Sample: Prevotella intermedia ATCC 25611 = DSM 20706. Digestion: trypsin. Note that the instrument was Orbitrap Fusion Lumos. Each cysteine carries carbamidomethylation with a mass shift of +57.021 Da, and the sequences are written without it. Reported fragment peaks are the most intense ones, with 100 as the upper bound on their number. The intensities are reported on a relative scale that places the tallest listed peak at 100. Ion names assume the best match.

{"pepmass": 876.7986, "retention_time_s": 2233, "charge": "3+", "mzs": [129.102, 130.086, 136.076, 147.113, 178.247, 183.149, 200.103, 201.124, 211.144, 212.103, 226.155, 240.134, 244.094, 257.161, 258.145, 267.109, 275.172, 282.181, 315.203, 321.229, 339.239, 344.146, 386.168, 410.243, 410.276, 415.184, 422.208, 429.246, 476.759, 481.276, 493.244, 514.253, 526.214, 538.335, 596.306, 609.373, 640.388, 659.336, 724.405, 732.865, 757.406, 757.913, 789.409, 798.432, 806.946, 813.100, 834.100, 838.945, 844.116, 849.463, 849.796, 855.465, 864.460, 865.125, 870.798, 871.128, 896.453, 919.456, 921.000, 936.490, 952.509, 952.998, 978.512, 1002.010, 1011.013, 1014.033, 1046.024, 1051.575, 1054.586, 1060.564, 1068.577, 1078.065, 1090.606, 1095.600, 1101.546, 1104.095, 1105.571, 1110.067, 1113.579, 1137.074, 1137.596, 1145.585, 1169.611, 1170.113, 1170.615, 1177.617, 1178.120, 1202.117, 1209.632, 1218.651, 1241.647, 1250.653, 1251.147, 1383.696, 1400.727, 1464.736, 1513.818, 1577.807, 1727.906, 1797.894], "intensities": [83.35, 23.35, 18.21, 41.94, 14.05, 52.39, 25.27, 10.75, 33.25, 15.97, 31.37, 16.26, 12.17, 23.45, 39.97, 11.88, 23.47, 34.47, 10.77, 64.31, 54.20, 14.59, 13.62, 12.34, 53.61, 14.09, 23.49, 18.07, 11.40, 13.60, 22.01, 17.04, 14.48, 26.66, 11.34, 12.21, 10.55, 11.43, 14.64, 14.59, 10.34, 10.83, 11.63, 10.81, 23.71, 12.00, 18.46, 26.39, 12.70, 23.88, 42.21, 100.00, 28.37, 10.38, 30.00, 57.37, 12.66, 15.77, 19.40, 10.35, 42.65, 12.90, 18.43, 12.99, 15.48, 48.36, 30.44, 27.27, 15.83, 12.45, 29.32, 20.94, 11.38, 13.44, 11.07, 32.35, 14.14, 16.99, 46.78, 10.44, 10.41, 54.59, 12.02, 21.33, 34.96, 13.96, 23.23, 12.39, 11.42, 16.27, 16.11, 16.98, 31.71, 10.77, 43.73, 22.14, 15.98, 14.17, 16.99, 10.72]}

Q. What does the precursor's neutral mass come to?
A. Applying (m/z − 1.00728) × 3 yields 2627.374 Da.

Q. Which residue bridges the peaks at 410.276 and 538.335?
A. The two peaks differ by 128.059; this matches glutamine (Q), residue mass 128.059.

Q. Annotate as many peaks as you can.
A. 129.102 (y1-H2O) | 130.086 (y1-NH3) | 147.113 (y1) | 183.149 (PI-CO internal) | 200.103 (AQ internal) | 201.124 (VT internal) | 211.144 (PI internal) | 226.155 (b2) | 257.161 (y2-H2O) | 258.145 (y2-NH3) | 275.172 (y2) | 282.181 (PIA internal) | 321.229 (b3-H2O) | 339.239 (b3) | 344.146 (DID internal) | 386.168 (AQAD internal) | 410.243 (b8-H2O++) | 410.276 (b4) | 415.184 (ADID internal) | 422.208 (y3) | 429.246 (y4-CH4SO) | 476.759 (b9++) | 481.276 (PIAQA internal) | 493.244 (y4) | 538.335 (b5) | 596.306 (PIAQAD internal) | 609.373 (b6) | 659.336 (y6-CH4SO) | 724.405 (b7) | 732.865 (y13++) | 757.406 (y14-CH4SO++) | 757.913 (y14-CH4SO++ isotope) | 789.409 (y14++) | 806.946 (y15-CH4SO++) | 834.100 (y23+++) | 838.945 (y15++) | 855.465 (b16++) | 864.460 (y16-CH4SO++) | 870.798 (precursor-H2O+++) | 871.128 (precursor-NH3+++) | 896.453 (y16++) | 919.456 (y8) | 921.000 (y17-CH4SO++) | 952.509 (b9) | 952.998 (y17++) | 1002.010 (y18-NH3++) | 1014.033 (y19-CH4SO++) | 1046.024 (y19++) | 1051.575 (b10) | 1068.577 (b20++) | 1078.065 (y20-CH4SO++) | 1101.546 (y20-NH3++) | 1104.095 (b21++) | 1110.067 (y20++) | 1113.579 (y21-CH4SO++) | 1137.074 (y21-NH3++) | 1145.585 (y21++) | 1177.617 (b22++) | 1178.120 (b22++ isotope) | 1202.117 (y22++) | 1218.651 (y23-CH4SO++) | 1241.647 (b23++) | 1250.653 (y23++) | 1251.147 (y23++ isotope) | 1400.727 (y13-CH4SO) | 1464.736 (y13) | 1513.818 (y14-CH4SO) | 1577.807 (y14) | 1727.906 (y16-CH4SO)

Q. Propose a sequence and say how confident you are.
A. KPIAQADIDVLGGQFRPVTEAM(+15.99)QK
Certainty: near certain, 99%